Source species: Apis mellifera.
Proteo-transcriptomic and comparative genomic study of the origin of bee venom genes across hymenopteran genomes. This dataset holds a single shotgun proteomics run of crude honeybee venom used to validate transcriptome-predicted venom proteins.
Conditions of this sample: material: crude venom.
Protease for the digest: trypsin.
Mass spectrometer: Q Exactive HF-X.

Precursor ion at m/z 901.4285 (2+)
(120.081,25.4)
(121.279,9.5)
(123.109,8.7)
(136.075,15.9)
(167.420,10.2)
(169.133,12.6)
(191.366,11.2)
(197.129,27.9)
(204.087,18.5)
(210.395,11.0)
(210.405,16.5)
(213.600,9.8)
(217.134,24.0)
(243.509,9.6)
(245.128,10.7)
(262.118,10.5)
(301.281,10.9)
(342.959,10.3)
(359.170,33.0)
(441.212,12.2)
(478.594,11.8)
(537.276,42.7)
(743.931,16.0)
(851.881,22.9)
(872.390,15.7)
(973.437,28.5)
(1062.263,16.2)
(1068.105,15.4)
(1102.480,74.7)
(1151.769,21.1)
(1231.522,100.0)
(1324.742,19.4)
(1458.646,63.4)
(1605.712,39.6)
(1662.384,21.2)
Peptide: VPFNLEETYD[+57.0215]QSFR (0.75); or another sequence or form (0.25)
Assigned peaks: 537.28 (y4), 872.39 (y6 +YD[+57.0215]), 973.44 (y7 +T), 1102.48 (y8 +E), 1231.52 (y9 +E), 1458.65 (y11 +NL), 1605.71 (y12 +F), 851.88 (y13²⁺ +P), 197.13 (b2 +VP), 441.21 (b4-NH3), 169.13 (a2), 217.13 (int(PF-CO)), 245.13 (int(PF)), 262.12 (int(FN)), 359.17 (int(PFN)), 120.08 (immonium F), 136.08 (immonium Y)